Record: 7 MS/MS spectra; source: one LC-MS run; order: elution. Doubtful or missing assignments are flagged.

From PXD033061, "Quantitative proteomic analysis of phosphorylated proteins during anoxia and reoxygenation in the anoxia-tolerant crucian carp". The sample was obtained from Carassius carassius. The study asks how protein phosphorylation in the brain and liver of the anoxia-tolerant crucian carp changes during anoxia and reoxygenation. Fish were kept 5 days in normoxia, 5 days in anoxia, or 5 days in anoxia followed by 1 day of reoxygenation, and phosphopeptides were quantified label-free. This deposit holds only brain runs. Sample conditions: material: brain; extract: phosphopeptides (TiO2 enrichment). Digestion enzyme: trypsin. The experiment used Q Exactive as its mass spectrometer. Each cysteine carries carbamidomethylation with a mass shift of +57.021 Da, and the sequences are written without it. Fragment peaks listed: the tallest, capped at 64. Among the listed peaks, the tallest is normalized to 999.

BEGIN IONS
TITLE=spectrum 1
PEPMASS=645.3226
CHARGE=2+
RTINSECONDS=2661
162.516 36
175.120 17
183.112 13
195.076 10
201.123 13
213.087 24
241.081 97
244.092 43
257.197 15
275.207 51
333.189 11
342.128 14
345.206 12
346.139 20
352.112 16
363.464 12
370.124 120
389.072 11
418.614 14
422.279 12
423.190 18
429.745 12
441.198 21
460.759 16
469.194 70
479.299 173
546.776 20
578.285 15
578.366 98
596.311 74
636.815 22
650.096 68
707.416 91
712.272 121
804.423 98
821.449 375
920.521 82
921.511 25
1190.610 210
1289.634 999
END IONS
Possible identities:
- [Gln->pyro-Glu]-QEEVNEVGFKK (prob. 99%)
Elemental formula: C57H88N14O20 | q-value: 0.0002
Identified fragments:
ion	m/z
a2	213.087
b2	241.081
internal NE	244.092
y2-H2O	257.197
y2	275.207
internal GFK	333.189
a3	342.128
y6-H2O^2	345.206
b3-H2O	352.112
b3	370.124
y3	422.279
a4	441.198
y8^2	460.759
b4	469.194
y4	479.299
y5	578.366
precursor-NH3^2	636.815
y6	707.416
b6	712.272
y7-NH3	804.423
y7	821.449
y8	920.521
precursor	1289.634

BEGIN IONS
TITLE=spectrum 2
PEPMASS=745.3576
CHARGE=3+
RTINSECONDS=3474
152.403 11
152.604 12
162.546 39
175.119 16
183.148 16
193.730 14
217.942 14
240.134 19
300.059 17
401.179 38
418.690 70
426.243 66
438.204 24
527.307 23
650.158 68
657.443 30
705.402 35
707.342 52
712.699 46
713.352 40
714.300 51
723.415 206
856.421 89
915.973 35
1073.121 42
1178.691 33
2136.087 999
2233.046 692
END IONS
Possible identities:
- REDSPEPLS[Phospho]PVSHPISPPGR (prob. 65%)
- REDSPEPLSPVS[Phospho]HPISPPGR (prob. 25%)
Identified fragments (top candidate):
ion	m/z
y1	175.119
b3	401.179
y4	426.243
y7-H2O	705.402
b13-H3PO4^2	707.342
precursor-H3PO4^3	712.699
b6	714.300
y7	723.415

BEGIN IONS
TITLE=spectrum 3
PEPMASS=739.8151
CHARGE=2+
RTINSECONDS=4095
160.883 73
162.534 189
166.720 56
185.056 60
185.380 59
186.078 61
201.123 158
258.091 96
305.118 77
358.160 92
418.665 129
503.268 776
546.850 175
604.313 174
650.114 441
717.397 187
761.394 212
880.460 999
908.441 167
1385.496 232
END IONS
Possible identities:
- SNS[Phospho]TEYLTPCVK (prob. 60%)
- S[Phospho]NSTEYLTPCVK (prob. 15%)
- SNST[Phospho]EYLTPCVK (prob. 10%)
Identified fragments (top candidate):
ion	m/z
b2-NH3	185.056
internal PC	258.091
y4	503.268
y5	604.313
y6	717.397
y7	880.460

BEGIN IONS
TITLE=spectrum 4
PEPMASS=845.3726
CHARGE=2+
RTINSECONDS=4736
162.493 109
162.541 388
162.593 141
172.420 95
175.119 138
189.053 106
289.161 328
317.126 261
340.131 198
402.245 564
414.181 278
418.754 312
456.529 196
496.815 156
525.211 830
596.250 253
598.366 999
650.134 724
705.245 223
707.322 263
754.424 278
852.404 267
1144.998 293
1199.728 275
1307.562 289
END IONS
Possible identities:
- [Gln->pyro-Glu]-QPMGQANQSS[Phospho]PVLNR (prob. 85%)
- [Gln->pyro-Glu]-QPMGQANQS[Phospho]SPVLNR (prob. 15%)
Elemental formula: C66H109N22O26PS
Identified fragments (top candidate):
ion	m/z
y1	175.119
y2	289.161
internal MGQ	317.126
b3	340.131
y3	402.245
internal PMGQ	414.181
b5	525.211
b6	596.250
y5	598.366
y7-H3PO4	754.424
y7	852.404

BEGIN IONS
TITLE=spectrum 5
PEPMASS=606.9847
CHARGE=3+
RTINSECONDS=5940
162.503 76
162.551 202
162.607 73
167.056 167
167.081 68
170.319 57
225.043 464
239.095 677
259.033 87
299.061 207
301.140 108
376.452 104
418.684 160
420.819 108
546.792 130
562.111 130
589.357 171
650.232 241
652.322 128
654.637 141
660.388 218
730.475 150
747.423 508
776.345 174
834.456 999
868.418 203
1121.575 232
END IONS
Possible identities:
- VNMHGIFSVSSASLIEK (prob. 90%)
Elemental formula: C80H131N21O25S | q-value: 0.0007
Identified fragments:
ion	m/z
y5	589.357
b6	652.322
y6	660.388
y7	747.423
y8	834.456
b8-H2O	868.418

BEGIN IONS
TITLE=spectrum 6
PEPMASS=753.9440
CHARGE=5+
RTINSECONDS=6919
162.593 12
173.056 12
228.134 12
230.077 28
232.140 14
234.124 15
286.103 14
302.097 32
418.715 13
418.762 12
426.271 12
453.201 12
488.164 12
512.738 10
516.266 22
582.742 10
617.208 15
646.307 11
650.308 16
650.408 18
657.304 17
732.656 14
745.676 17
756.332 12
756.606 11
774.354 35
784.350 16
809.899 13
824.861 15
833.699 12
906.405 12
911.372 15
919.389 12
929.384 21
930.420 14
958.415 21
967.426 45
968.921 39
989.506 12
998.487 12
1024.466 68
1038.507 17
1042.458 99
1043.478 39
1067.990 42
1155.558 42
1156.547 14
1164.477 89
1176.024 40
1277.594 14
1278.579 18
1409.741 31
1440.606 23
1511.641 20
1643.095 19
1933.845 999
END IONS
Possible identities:
- DGEDAEKPSIINFDTSLPTSHAYLGSDMEEFHGR (prob. 99%)
Elemental formula: C162H241N43O59S | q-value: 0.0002
Identified fragments:
ion	m/z
b2	173.056
internal IN	228.134
y2	232.140
b3	302.097
internal KPSI	426.271
y7^2	453.201
b5	488.164
b10-H2O^2	512.738
y4	516.266
y10^2	582.742
b6	617.208
y20^3	745.676
y13^2	756.332
y6	774.354
y14^2	824.861
b9-H2O	911.372
b9	929.384
y17-H2O^2	958.415
y17^2	967.426
b10-H2O	1024.466
b10	1042.458
b11	1155.558
y10	1164.477
y12	1440.606
y13	1511.641
y17	1933.845

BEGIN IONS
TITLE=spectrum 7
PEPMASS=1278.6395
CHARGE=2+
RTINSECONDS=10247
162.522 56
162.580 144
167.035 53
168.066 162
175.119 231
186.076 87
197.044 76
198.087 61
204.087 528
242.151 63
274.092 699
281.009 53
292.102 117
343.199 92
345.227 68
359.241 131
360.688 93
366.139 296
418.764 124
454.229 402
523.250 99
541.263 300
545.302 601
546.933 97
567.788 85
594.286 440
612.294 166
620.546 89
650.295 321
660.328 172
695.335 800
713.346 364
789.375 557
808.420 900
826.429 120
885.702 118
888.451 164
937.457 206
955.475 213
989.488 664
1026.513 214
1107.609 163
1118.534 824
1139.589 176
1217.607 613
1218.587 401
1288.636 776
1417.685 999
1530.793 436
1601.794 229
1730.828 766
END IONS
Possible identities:
- [Gln->pyro-Glu]-QTLQSATIEAIEAVETVEDGEAIR (prob. 99%)
Elemental formula: C108H178N28O43 | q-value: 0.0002
Identified fragments:
ion	m/z
y1	175.119
internal LQ	242.151
internal TLQ	343.199
y3	359.241
b4	454.229
b5-H2O	523.250
b5	541.263
y5	545.302
b6-H2O	594.286
b6	612.294
y6	660.328
b7-H2O	695.335
b7	713.346
y7	789.375
b8-H2O	808.420
b8	826.429
y8	888.451
b9-H2O	937.457
b9	955.475
y9	989.488
b10	1026.513
y10	1118.534
b11	1139.589
y11	1217.607
y12	1288.636
y13	1417.685
y14	1530.793
y15	1601.794
y16	1730.828